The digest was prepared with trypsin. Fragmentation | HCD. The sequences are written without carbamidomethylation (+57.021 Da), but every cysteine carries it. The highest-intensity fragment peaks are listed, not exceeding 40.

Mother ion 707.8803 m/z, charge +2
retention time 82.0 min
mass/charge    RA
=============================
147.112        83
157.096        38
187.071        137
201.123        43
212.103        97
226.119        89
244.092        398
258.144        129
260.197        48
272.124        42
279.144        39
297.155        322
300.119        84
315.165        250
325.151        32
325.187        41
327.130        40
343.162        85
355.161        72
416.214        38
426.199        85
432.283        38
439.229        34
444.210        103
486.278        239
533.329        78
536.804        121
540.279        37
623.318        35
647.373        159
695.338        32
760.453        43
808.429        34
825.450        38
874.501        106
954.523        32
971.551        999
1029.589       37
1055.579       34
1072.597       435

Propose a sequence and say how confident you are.
ADGVTPNLNTTALK
Estimated confidence: high

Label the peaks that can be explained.
y1 147.112 | int GV 157.096 | b2 187.071 | int VT 201.123 | int PN 212.103 | b3 244.092 | int GVT 258.144 | y2 260.197 | int DGV 272.124 | a4 315.165 | b4-18 325.151 | int PNL 325.187 | b4 343.162 | a5 416.214 | b5-18 426.199 | y4 432.283 | int PNLN 439.229 | b5 444.210 | y9^2+ 486.278 | y5 533.329 | y10^2+ 536.804 | int PNLNT 540.279 | y6 647.373 | y7 760.453 | y8 874.501 | y9-17 954.523 | y9 971.551 | y10-17 1055.579 | y10 1072.597

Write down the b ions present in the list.
b2, b3, b4 and b5.

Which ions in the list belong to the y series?
y1, y2, y4, y5, y6, y7, y8, y9 and y10.